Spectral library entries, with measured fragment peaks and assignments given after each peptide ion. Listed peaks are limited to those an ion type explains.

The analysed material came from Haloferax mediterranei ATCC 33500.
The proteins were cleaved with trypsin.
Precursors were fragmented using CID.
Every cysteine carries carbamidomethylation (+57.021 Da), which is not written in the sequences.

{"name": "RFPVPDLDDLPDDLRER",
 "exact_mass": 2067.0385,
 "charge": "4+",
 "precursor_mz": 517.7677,
 "mz": [70.064, 72.080, 86.097, 120.080, 157.106, 201.120, 213.086, 276.178, 287.176, 304.174, 356.696, 401.228, 442.212, 450.728, 472.300, 500.298, 507.272, 523.588, 564.785, 622.294, 678.840, 712.374, 736.364, 784.884],
 "int": [1000, 359, 487, 99, 84, 159, 242, 99, 204, 331, 77, 64, 80, 248, 106, 379, 259, 258, 276, 125, 158, 233, 104, 161],
 "ion": ["immonium P", "immonium V", "immonium L/I", "immonium F", "y1-H2O", "b3^2", "internal PD", "a2", "y4^2", "b2", "b6^2", "b3", "y7-NH3^2", "y7^2", "a4", "b4", "y8^2", "y13^3", "y9^2", "y10^2", "y11^2", "b6", "y12^2", "y13^2"]}
Confidence: near certain

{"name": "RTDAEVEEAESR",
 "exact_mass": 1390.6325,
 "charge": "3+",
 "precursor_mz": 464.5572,
 "mz": [72.080, 175.122, 262.149, 287.132, 391.186, 410.198, 444.219, 462.230, 573.262, 591.279, 672.342, 702.294, 720.313],
 "int": [1000, 162, 416, 117, 283, 148, 203, 349, 416, 357, 156, 79, 178],
 "ion": ["immonium V", "y1", "y2", "b5^2", "y3", "y7^2", "b4", "y4", "b5", "y5", "b6", "y6-H2O", "y6"]}
Confidence: very likely